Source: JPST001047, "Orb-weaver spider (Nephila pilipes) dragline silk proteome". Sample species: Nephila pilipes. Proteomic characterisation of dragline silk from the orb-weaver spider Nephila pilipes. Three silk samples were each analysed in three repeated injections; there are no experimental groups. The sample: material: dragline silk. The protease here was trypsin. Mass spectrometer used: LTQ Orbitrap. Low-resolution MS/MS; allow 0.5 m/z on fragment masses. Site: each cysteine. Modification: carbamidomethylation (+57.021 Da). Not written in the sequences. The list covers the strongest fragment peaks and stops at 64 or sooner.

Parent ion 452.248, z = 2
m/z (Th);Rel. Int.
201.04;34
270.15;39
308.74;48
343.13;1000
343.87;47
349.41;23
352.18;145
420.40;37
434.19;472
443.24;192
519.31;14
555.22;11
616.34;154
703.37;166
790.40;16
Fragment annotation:
y3 +SSR	349.41
y4 +A	420.40
y5 +V	519.31
y6 +P	616.34
y6++	308.74
y7 +S	703.37
y7++	352.18
y8 +S	790.40
b2 +LS	201.04
b6	555.22
y7-H2O++	343.13
b3-H2O	270.15
precursor-H2O++	443.24
First choice: LSSPVASSR
Certainty: very strong, 99%
Chemical formula: C37H66N12O14; Calculated mass: 902.4821 Da; Matched intensity: 78%; Bonds covered: 6 of 8; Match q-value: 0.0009; Species: Nephila pilipes; Measured neutral mass: 902.481 Da; Order taken from the database: S7-R9